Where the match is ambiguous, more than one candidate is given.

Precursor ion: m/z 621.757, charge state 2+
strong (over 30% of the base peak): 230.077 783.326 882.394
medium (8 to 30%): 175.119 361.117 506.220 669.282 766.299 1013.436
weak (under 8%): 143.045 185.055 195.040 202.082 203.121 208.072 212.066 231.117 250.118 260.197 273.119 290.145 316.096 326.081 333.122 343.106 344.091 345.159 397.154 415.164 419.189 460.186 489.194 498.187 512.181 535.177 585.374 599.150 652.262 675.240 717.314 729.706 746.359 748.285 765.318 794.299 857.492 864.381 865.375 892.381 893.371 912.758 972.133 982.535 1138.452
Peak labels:
m/z 175.119: y1
m/z 290.145: y2
m/z 419.189: y3
m/z 506.220: y4
m/z 669.282: y5
m/z 783.326: y6
m/z 882.394: y7
m/z 1013.436: y8
m/z 230.077: b2
m/z 361.117: b3
m/z 460.186: b4
m/z 273.119: y2-NH3
m/z 489.194: y4-NH3
m/z 652.262: y5-NH3
m/z 765.318: y6-H2O
m/z 766.299: y6-NH3
m/z 864.381: y7-H2O
m/z 865.375: y7-NH3
m/z 212.066: b2-H2O
m/z 343.106: b3-H2O
m/z 344.091: b3-NH3
m/z 202.082: a2
m/z 333.122: a3
m/z 203.121: MV-CO internal
m/z 231.117: MV internal
m/z 345.159: NMV internal
Candidates, best first:
#1 DNMVNYSEDR [0.99]
Modifications: none
Chemical formula: C49H75N15O21S
Bond coverage: 8 of 9
Protein: Protein translocase subunit SecA 1 (secA1, Q99VM2)
Organism: Staphylococcus aureus
Precursor neutral mass: 1241.499 Da

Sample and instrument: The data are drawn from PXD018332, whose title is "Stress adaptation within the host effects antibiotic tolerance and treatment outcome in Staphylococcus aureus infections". The sample was obtained from Staphylococcus aureus. Sample conditions: extract: insoluble protein fraction, trypsin digest. The protease here was trypsin. The instrument in this experiment was Q Exactive.